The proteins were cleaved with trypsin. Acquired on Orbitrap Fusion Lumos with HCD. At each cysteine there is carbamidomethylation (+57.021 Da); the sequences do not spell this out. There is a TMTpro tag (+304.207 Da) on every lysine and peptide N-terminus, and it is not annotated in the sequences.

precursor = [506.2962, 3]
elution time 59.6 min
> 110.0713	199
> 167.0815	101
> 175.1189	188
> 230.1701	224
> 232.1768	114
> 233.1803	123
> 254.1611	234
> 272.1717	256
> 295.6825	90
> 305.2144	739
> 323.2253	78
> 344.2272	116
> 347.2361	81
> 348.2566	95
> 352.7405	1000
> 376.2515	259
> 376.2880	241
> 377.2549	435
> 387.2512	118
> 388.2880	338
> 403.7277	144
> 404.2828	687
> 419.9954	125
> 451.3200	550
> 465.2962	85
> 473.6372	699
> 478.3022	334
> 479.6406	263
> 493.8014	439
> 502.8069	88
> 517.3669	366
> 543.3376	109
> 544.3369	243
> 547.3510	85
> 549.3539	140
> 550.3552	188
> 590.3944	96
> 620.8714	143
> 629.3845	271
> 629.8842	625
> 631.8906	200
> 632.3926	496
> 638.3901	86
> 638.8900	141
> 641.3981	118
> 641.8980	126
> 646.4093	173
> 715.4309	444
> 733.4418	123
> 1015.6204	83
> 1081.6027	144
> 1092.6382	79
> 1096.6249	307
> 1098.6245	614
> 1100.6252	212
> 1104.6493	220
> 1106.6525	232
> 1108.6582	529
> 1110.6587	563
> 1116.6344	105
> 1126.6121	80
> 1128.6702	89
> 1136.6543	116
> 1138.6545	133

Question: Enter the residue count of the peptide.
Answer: Peptide length = 7 residues.

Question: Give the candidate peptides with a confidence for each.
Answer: VLES(ph)PRK [99%]

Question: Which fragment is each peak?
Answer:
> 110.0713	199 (unknown)
> 167.0815	101 (unknown)
> 175.1189	188 (unknown)
> 230.1701	224 (unknown)
> 232.1768	114 (unknown)
> 233.1803	123 (unknown)
> 254.1611	234 (unknown)
> 272.1717	256 (unknown)
> 295.6825	90 (unknown)
> 305.2144	739 (cleaved tag)
> 323.2253	78 (unknown)
> 344.2272	116 (y3-NH3^2+)
> 347.2361	81 (unknown)
> 348.2566	95 (unknown)
> 352.7405	1000 (y3^2+)
> 376.2515	259 (unknown)
> 376.2880	241 (a1)
> 377.2549	435 (unknown)
> 387.2512	118 (y4-H3PO4^2+)
> 388.2880	338 (unknown)
> 403.7277	144 (unknown)
> 404.2828	687 (b1)
> 419.9954	125 (unknown)
> 451.3200	550 (y1)
> 465.2962	85 (unknown)
> 473.6372	699 (precursor-H3PO4^3+)
> 478.3022	334 (unknown)
> 479.6406	263 (unknown)
> 493.8014	439 (unknown)
> 502.8069	88 (unknown)
> 517.3669	366 (b2)
> 543.3376	109 (unknown)
> 544.3369	243 (unknown)
> 547.3510	85 (unknown)
> 549.3539	140 (unknown)
> 550.3552	188 (unknown)
> 590.3944	96 (y2-NH3)
> 620.8714	143 (unknown)
> 629.3845	271 (unknown)
> 629.8842	625 (unknown)
> 631.8906	200 (unknown)
> 632.3926	496 (unknown)
> 638.3901	86 (unknown)
> 638.8900	141 (unknown)
> 641.3981	118 (unknown)
> 641.8980	126 (unknown)
> 646.4093	173 (b3)
> 715.4309	444 (b4-H3PO4)
> 733.4418	123 (unknown)
> 1015.6204	83 (y6-H3PO4)
> 1081.6027	144 (unknown)
> 1092.6382	79 (unknown)
> 1096.6249	307 (unknown)
> 1098.6245	614 (unknown)
> 1100.6252	212 (unknown)
> 1104.6493	220 (unknown)
> 1106.6525	232 (unknown)
> 1108.6582	529 (unknown)
> 1110.6587	563 (unknown)
> 1116.6344	105 (unknown)
> 1126.6121	80 (unknown)
> 1128.6702	89 (unknown)
> 1136.6543	116 (unknown)
> 1138.6545	133 (unknown)